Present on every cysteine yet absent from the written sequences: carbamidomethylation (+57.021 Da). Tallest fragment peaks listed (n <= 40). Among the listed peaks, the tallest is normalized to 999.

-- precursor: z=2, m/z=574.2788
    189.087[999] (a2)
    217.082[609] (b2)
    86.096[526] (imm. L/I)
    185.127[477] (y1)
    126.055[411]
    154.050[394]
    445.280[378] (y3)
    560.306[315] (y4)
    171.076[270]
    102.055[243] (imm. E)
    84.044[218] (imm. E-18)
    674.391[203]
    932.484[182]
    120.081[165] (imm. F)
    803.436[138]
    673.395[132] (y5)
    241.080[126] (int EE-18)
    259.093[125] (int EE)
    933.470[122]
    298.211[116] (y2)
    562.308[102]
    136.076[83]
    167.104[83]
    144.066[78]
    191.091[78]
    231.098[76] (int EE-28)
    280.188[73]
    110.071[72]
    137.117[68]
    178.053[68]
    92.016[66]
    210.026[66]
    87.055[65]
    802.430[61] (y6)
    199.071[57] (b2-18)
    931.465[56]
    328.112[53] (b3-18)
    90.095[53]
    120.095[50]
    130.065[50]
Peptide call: SEEEIDFLR[+10.0083] (99%)
Modifications: a heavy SILAC label on R9 | Molecular formula: C43[13C]6H76N8[15N]4O19 | Precursor error: -0.2 ppm | Share of listed intensity explained: 62% | Cleavages seen: 7 of 8 | From protein: Eukaryotic translation initiation factor 3 subunit L (EIF3L, Q9Y262) | Position in protein: 208-216 | Precursor neutral mass: 1146.543 Da

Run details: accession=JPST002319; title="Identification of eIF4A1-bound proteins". This one is from Homo sapiens. The proteins were cleaved with trypsin. What were the spectra measured on? Q Exactive.